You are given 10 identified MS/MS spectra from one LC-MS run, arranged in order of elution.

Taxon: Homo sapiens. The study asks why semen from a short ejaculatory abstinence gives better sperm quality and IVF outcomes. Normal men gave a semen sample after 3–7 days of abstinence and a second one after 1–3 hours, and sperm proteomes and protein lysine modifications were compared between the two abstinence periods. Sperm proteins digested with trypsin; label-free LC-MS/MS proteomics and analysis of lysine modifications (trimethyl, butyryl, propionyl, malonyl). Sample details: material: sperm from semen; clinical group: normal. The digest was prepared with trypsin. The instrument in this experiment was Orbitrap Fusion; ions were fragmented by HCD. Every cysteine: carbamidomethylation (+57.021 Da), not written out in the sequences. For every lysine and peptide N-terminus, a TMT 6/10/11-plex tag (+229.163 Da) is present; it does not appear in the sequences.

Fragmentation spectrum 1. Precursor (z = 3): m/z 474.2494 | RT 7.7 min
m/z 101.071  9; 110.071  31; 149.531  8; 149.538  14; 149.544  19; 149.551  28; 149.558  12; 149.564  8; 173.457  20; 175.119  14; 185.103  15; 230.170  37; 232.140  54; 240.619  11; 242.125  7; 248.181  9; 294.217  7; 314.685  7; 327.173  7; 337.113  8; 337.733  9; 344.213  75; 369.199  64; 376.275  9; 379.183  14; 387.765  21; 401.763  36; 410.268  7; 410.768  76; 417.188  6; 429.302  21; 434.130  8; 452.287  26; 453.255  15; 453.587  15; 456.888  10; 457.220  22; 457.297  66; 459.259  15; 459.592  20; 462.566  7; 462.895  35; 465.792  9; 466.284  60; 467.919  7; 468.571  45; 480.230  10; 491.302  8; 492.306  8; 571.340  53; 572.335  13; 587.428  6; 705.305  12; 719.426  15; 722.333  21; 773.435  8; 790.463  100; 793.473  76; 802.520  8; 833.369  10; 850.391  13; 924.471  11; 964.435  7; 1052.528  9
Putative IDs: {"NIGGDEDDK": 0.95}
Mass error: +1.2 ppm
Stretches of unproven order: D5-D7
What each peak is:
mz,ion
376.275,y(1)
491.302,y(2)
850.391,y(5)
964.435,y(7)
344.213,b(1)
457.297,b(2)
571.340,b(4)
833.369,y(5)-17
417.188,y(5)-17^2+
429.302,a(2)
468.571,parent-17^3+
230.170,intact tag

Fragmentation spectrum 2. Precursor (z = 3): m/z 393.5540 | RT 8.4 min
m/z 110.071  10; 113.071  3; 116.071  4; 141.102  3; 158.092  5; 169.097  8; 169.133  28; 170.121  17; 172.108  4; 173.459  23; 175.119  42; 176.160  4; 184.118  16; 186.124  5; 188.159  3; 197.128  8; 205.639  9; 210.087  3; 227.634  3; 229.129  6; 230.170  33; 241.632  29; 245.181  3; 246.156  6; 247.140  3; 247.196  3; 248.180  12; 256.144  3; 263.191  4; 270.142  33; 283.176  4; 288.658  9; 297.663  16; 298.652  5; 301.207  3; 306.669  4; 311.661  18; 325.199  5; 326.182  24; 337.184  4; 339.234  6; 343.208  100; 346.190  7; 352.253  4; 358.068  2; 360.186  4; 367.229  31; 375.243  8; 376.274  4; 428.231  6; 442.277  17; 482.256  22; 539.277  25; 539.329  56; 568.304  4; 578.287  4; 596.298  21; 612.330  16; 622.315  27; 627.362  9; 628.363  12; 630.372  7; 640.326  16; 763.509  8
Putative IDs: {"HDGTPVPAR": 0.99}
Mass error: -0.4 ppm
Stretches of unproven order: none
What each peak is:
mz,ion
175.119,y(1)
246.156,y(2)
343.208,y(3)
172.108,y(3)^2+
442.277,y(4)
539.329,y(5)
367.229,b(1)
184.118,b(1)^2+
482.256,b(2)
241.632,b(2)^2+
539.277,b(3)
270.142,b(3)^2+
640.326,b(4)
158.092,y(1)-17
229.129,y(2)-17
325.199,y(3)-18
326.182,y(3)-17
622.315,b(4)-18
311.661,b(4)-18^2+
360.186,b(5)-18^2+
339.234,a(1)
612.330,a(4)
141.102,internal PA-28
169.097,internal PA
169.133,internal PV-28
197.128,internal PV
110.071,imm(H)
230.170,intact tag

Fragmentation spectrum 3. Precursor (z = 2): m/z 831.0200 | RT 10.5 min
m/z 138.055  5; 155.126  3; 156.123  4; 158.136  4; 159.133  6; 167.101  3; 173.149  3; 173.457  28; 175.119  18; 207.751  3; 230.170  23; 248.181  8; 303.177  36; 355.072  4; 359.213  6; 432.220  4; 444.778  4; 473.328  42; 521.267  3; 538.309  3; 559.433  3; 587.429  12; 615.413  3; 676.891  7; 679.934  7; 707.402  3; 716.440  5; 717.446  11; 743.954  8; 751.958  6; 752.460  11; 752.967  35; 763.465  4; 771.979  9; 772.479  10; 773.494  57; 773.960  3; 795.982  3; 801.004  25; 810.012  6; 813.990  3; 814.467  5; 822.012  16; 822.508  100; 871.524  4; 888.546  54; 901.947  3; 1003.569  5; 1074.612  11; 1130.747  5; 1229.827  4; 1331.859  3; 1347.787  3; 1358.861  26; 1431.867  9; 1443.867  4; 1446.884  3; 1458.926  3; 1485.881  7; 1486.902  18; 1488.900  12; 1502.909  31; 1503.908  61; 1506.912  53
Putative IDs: {"KADKVEQR": 0.99}
Mass error: +0.8 ppm
Stretches of unproven order: none
What each peak is:
mz,ion
175.119,y(1)
303.177,y(2)
432.220,y(3)
888.546,y(5)
444.778,y(5)^2+
1003.569,y(6)
1074.612,y(7)
587.429,b(1)
773.494,b(3)
1130.747,b(4)
1229.827,b(5)
615.413,b(5)^2+
1358.861,b(6)
679.934,b(6)^2+
871.524,y(5)-17
559.433,a(1)
822.012,parent-18^2+
822.508,parent-17^2+
230.170,intact tag

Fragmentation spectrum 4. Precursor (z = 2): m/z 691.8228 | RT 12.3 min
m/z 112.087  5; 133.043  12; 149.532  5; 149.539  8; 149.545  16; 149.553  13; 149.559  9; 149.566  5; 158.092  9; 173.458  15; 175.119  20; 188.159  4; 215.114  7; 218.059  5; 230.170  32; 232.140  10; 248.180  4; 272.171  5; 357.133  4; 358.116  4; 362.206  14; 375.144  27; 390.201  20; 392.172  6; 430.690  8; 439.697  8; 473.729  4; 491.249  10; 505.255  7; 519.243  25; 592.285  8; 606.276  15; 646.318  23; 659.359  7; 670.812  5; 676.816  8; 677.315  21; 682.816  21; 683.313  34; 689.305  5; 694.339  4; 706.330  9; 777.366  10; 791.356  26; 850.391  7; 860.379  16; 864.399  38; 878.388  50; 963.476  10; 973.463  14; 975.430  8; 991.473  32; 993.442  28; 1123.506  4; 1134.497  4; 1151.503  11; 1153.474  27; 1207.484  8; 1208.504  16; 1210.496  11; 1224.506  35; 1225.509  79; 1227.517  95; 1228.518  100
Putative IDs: {"CESANSICGR": 0.99}
Mass error: +2.1 ppm
Stretches of unproven order: none
What each peak is:
mz,ion
175.119,y(1)
232.140,y(2)
392.172,y(3)
505.255,y(4)
592.285,y(5)
706.330,y(6)
777.366,y(7)
864.399,y(8)
993.442,y(9)
390.201,b(1)
519.243,b(2)
606.276,b(3)
677.315,b(4)
791.356,b(5)
878.388,b(6)
991.473,b(7)
1151.503,b(8)
158.092,y(1)-17
215.114,y(2)-17
375.144,y(3)-17
689.305,y(6)-17
975.430,y(9)-18
860.379,b(6)-18
973.463,b(7)-18
362.206,a(1)
491.249,a(2)
850.391,a(6)
963.476,a(7)
1123.506,a(8)
682.816,parent-18^2+
683.313,parent-17^2+
218.059,internal CG
112.087,imm(R-17)
133.043,imm(C(cam))
230.170,intact tag

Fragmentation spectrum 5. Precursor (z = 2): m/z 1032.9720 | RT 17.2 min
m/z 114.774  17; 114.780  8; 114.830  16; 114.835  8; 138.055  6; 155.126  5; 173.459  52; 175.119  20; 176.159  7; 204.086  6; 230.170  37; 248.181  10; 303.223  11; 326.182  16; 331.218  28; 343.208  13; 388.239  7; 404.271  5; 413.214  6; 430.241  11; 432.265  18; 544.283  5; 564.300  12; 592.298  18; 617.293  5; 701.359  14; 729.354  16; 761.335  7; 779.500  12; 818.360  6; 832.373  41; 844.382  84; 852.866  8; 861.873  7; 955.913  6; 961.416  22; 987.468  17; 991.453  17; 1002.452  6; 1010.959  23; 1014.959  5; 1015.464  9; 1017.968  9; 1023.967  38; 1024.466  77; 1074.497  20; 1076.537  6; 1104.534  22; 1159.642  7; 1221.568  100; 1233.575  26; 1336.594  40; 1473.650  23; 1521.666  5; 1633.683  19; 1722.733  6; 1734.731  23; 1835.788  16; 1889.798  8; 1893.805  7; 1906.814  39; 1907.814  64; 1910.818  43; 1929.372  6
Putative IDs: {"TTCHDFLECQNSPAR": 0.99}
Mass error: -3.0 ppm
Stretches of unproven order: C9-Q10, P13-A14
What each peak is:
mz,ion
175.119,y(1)
343.208,y(3)
430.241,y(4)
544.283,y(5)
832.373,y(7)
961.416,y(8)
1074.497,y(9)
1221.568,y(10)
1336.594,y(11)
1473.650,y(12)
1633.683,y(13)
1734.731,y(14)
331.218,b(1)
432.265,b(2)
592.298,b(3)
729.354,b(4)
844.382,b(5)
991.453,b(6)
1104.534,b(7)
1233.575,b(8)
617.293,b(8)^2+
1521.666,b(10)
761.335,b(10)^2+
818.360,b(11)^2+
1722.733,b(12)
861.873,b(12)^2+
326.182,y(3)-17
413.214,y(4)-17
852.866,b(12)-18^2+
303.223,a(1)
404.271,a(2)
564.300,a(3)
701.359,a(4)
1076.537,a(7)
1023.967,parent-18^2+
1024.466,parent-17^2+
230.170,intact tag

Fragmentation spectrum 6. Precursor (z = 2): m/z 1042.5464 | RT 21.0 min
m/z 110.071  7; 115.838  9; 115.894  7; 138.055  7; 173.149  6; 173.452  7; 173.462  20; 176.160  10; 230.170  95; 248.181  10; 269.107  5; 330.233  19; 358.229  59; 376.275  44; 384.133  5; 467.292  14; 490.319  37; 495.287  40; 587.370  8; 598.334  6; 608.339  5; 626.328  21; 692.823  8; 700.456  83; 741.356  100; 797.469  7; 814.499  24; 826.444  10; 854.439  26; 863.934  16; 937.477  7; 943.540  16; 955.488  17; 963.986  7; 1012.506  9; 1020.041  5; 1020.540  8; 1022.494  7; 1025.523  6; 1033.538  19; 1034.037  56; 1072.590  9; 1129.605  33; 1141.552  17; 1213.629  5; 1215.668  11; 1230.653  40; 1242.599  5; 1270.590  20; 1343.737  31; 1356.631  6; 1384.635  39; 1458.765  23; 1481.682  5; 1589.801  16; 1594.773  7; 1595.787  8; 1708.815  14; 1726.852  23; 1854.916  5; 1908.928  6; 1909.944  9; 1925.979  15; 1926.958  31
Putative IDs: {"QHMDITGEENPLNK": 0.99}
Mass error: +0.4 ppm
Stretches of unproven order: none
What each peak is:
mz,ion
376.275,y(1)
490.319,y(2)
700.456,y(4)
814.499,y(5)
943.540,y(6)
1072.590,y(7)
1129.605,y(8)
1230.653,y(9)
1343.737,y(10)
1458.765,y(11)
1589.801,y(12)
1726.852,y(13)
863.934,y(13)^2+
358.229,b(1)
495.287,b(2)
626.328,b(3)
741.356,b(4)
854.439,b(5)
955.488,b(6)
1012.506,b(7)
1141.552,b(8)
1270.590,b(9)
1384.635,b(10)
692.823,b(10)^2+
1481.682,b(11)
1594.773,b(12)
1708.815,b(13)
797.469,y(5)-17
1213.629,y(9)-17
937.477,b(6)-18
330.233,a(1)
467.292,a(2)
598.334,a(3)
826.444,a(5)
1242.599,a(9)
1033.538,parent-18^2+
1034.037,parent-17^2+
269.107,internal HM
384.133,internal HMD
110.071,imm(H)
230.170,intact tag
1595.787,b(12) M+1

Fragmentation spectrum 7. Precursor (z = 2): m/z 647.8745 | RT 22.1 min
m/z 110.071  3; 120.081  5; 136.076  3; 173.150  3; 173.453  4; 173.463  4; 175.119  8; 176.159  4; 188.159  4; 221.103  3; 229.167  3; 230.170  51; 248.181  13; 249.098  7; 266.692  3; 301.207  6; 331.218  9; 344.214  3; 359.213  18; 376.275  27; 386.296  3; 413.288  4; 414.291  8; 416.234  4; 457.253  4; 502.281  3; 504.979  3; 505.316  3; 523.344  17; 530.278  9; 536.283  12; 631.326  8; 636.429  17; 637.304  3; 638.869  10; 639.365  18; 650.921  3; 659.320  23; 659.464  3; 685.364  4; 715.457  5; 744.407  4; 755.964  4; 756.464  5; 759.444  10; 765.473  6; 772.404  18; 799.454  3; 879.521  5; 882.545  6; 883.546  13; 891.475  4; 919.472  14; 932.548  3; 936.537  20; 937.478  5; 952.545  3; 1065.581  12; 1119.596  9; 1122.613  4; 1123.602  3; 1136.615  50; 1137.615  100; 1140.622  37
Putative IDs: {"EGNELFK": 0.99}
Mass error: +0.8 ppm
Stretches of unproven order: none
What each peak is:
mz,ion
376.275,y(1)
523.344,y(2)
636.429,y(3)
765.473,y(4)
879.521,y(5)
936.537,y(6)
359.213,b(1)
416.234,b(2)
530.278,b(3)
659.320,b(4)
772.404,b(5)
919.472,b(6)
331.218,a(1)
502.281,a(3)
631.326,a(4)
744.407,a(5)
891.475,a(6)
638.869,parent-18^2+
639.365,parent-17^2+
120.081,imm(F)
230.170,intact tag

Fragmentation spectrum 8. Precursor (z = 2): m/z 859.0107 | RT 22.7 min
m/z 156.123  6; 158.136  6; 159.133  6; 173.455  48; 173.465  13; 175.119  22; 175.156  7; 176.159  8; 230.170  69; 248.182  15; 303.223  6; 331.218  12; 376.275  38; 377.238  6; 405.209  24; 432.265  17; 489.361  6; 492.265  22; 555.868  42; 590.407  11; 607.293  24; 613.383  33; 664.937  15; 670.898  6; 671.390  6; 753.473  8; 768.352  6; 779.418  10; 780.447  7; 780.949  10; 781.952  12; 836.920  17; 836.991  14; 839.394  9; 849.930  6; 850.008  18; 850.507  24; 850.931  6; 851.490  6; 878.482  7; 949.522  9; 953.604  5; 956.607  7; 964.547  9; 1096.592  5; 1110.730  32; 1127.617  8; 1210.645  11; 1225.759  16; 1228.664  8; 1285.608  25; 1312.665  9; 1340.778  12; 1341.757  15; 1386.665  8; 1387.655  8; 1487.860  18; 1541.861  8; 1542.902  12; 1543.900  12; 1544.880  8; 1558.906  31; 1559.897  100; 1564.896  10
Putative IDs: {"FDDKYTLK": 0.99}
Mass error: +0.1 ppm
Stretches of unproven order: none
What each peak is:
mz,ion
376.275,y(1)
489.361,y(2)
590.407,y(3)
753.473,y(4)
1110.730,y(5)
555.868,y(5)^2+
1225.759,y(6)
613.383,y(6)^2+
1340.778,y(7)
670.898,y(7)^2+
377.238,b(1)
492.265,b(2)
607.293,b(3)
964.547,b(4)
1127.617,b(5)
1228.664,b(6)
1341.757,b(7)
1210.645,b(6)-18
850.008,parent-18^2+
850.507,parent-17^2+
230.170,intact tag

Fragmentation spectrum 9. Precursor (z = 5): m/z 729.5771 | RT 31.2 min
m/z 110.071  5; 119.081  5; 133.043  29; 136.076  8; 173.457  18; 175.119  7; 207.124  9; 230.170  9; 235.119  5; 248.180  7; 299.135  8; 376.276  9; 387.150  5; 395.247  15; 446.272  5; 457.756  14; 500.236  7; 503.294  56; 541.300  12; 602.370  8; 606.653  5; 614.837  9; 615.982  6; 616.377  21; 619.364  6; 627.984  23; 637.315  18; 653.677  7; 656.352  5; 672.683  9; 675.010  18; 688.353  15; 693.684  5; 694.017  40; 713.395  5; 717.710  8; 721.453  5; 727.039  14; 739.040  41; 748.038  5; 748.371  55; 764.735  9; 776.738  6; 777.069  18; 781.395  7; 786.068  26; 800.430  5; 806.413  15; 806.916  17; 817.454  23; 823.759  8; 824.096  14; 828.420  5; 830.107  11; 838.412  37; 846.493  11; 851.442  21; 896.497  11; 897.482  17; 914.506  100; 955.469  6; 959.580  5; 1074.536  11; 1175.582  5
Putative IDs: {"SKDYEFM[Oxidation]WNPHLGYILTCPSNLGTGLR": 0.99}
Mass error: +3.4 ppm
Stretches of unproven order: S1-D3, Y4-E5, P10-H11, S20-N21, T24-L26
What each peak is:
mz,ion
175.119,y(1)
446.272,y(4)
503.294,y(5)
616.377,y(6)
817.454,y(8)
914.506,y(9)
457.756,y(9)^2+
1074.536,y(10)
1175.582,y(11)
395.247,b(3)^2+
541.300,b(5)^2+
614.837,b(6)^2+
688.353,b(7)^2+
781.395,b(8)^2+
838.412,b(9)^2+
955.469,b(11)^2+
637.315,b(11)^3+
675.010,b(12)^3+
694.017,b(13)^3+
748.371,b(14)^3+
786.068,b(15)^3+
823.759,b(16)^3+
713.395,y(7)-17
800.430,y(8)-17
896.497,y(9)-18
897.482,y(9)-17
207.124,internal PH-28
235.119,internal PH
299.135,internal PSN
110.071,imm(H)
133.043,imm(C(cam))
136.076,imm(Y)
230.170,intact tag
824.096,b(16)^3+ M+1

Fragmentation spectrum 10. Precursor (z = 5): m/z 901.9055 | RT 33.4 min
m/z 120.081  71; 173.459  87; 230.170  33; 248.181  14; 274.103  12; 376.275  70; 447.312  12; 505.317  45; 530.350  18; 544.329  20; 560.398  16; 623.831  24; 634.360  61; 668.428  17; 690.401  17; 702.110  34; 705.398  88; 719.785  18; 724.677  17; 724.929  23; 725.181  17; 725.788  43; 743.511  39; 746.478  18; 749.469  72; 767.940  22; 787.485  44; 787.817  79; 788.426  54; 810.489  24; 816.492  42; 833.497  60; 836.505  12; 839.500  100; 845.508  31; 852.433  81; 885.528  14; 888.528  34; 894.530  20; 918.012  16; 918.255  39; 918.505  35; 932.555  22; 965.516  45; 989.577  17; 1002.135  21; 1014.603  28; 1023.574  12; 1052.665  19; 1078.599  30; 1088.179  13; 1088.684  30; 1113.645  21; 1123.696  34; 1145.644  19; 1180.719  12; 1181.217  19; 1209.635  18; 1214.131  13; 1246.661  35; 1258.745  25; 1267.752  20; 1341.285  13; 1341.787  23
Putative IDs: {"LKPAFIKPYGTVTAANSSFLTDGASAMLIM[Oxidation]AEEK": 0.99}
Mass error: +3.1 ppm
Stretches of unproven order: L1-K7, P8-V12, L20-A26
What each peak is:
mz,ion
376.275,y(1)
505.317,y(2)
634.360,y(3)
705.398,y(4)
852.433,y(5)
965.516,y(6)
1078.599,y(7)
1209.635,y(8)
743.511,b(7)^2+
1002.135,b(12)^2+
668.428,b(12)^3+
1052.665,b(13)^2+
702.110,b(13)^3+
1088.179,b(14)^2+
725.788,b(14)^3+
1123.696,b(15)^2+
749.469,b(15)^3+
1180.719,b(16)^2+
787.485,b(16)^3+
816.492,b(17)^3+
1267.752,b(18)^2+
845.508,b(18)^3+
1341.285,b(19)^2+
894.530,b(19)^3+
1014.603,y(7)-64
1145.644,y(8)-64
1258.745,b(18)-18^2+
274.103,internal TDG
120.081,imm(F)
230.170,intact tag
787.817,b(16)^3+ M+1
1088.684,b(14)^2+ M+1
1181.217,b(16)^2+ M+1
1341.787,b(19)^2+ M+1